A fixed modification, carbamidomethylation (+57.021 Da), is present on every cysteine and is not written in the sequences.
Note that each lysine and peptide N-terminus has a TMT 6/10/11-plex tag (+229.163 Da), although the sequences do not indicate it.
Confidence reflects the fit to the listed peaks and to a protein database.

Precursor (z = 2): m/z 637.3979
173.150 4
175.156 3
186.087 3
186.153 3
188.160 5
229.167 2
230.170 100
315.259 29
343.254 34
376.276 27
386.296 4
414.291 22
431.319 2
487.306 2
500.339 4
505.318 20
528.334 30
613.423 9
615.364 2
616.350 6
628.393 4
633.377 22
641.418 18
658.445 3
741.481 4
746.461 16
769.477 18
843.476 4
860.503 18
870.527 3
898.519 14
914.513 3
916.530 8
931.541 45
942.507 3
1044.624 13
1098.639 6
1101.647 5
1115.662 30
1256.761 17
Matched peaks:
186.087,int. AN
230.170,intact tag
315.259,a1
343.254,b1
376.276,y1
386.296,a2
414.291,b2
487.306,y2-H2O
500.339,a3
505.318,y2
528.334,b3
613.423,a4
615.364,y3-H2O
616.350,y3-NH3
628.393,precursor-H2O++
633.377,y3
641.418,b4
741.481,a5
746.461,y4
769.477,b5
843.476,y5-NH3
860.503,y5
870.527,a6
898.519,b6
914.513,y6-NH3
931.541,y6
Sequence: IANLQEK
Match confidence: 0.99
Chemical formula: C51[13C]8H102N12[15N]2O16 | Mass error: +0.4 ppm | Protein: Chaperone protein ClpB (clpB, Q99VB5) | Position in protein: 468-474 | Neutral mass: 1272.781 Da | Order not shown by the fragments: none

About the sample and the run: The sample is from Staphylococcus aureus. Protease used: trypsin. Instrument used: Q Exactive.